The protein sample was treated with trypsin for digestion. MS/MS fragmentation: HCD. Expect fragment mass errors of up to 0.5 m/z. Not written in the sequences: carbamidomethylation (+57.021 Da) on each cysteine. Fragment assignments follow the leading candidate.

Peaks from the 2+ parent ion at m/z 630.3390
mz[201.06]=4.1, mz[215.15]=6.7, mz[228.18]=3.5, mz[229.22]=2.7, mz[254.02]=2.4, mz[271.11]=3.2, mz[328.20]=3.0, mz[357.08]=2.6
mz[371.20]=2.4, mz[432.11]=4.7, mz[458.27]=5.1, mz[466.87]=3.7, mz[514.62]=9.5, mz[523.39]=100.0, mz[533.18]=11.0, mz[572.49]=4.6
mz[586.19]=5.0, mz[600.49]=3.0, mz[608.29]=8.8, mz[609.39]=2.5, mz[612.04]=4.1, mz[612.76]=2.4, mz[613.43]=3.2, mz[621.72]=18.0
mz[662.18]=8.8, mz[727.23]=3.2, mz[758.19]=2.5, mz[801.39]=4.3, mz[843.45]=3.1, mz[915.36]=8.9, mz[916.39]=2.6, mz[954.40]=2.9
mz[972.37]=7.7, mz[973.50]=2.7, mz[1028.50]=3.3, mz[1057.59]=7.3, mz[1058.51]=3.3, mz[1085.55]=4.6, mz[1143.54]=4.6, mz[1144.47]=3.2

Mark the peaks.
b_2 215.15, y_2-NH3 271.11, b_3 328.20, y_3-H2O 357.08, y_4 432.11, y_8²⁺ 466.87, y_9-H2O²⁺ or y_9-NH3²⁺ 514.62, y_9²⁺ 523.39, y_5 533.18, y_6 662.18, b_6 727.23, y_7-NH3 801.39, y_8-NH3 915.36, y_8-NH3+i 916.39, b_9-H2O 954.40, b_9 972.37, b_9+i 973.50, y_9-NH3 1028.50, b_10 1085.55, y_10-NH3 1143.54, y_10-NH3+i 1144.47

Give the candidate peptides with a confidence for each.
VDLNRETGSIR
Probability correct: 0.99